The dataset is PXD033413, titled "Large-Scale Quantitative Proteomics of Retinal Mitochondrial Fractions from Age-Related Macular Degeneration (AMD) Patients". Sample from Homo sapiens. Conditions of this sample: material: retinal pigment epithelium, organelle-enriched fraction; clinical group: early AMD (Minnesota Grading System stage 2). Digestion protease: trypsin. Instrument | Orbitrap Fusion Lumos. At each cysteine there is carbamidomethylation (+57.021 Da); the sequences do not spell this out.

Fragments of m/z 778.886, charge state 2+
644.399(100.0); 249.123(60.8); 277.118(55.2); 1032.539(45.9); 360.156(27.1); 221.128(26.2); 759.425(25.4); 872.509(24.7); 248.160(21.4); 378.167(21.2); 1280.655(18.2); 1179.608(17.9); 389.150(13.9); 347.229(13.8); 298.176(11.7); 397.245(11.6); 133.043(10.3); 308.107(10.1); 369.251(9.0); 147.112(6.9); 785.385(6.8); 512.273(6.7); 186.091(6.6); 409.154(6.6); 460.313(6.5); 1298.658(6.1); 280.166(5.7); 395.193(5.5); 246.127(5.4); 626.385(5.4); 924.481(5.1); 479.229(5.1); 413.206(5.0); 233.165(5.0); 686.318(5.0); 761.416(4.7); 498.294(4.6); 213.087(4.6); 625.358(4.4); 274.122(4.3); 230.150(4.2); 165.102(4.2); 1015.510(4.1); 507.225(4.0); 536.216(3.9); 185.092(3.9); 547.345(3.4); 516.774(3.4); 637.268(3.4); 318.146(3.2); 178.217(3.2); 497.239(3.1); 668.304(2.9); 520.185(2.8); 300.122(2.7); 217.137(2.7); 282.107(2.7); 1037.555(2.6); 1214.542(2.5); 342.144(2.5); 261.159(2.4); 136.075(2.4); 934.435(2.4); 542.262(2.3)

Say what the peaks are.
147.112 → y1 +K
248.160 → y2 +T
347.229 → y3 +V
460.313 → y4 +L
547.345 → y5 +S
644.399 → y6 +P
759.425 → y7 +D
872.509 → y8 +L
1032.539 → y9 +C
516.774 → y9(2+)
1179.608 → y10 +F
1280.655 → y11 +T
277.118 → b2 +FE
378.167 → b3 +T
230.150 → y2-H2O
626.385 → y6-H2O
1015.510 → y9-NH3
360.156 → b3-H2O
507.225 → b4-H2O
249.123 → a2
185.092 → PS internal
213.087 → DP internal
246.127 → CL-CO internal
274.122 → CL internal
280.166 → PSL-H2O internal
298.176 → PSL internal
308.107 → FC internal
389.150 → CLD internal
397.245 → PSLV internal
409.154 → TFC internal
413.206 → LDPS internal
498.294 → PSLVT internal
536.216 → FCLD internal
133.043 → imm. C(cam)

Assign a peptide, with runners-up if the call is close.
FETFCLDPSLVTK [0.99]

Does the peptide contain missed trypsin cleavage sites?
Count: 0.

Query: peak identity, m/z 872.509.
Ion: y8. m/z: 872.509. Corresponds to the last 8 residues (LDPSLVTK), charge 1+.

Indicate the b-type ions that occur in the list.
b2 and b3.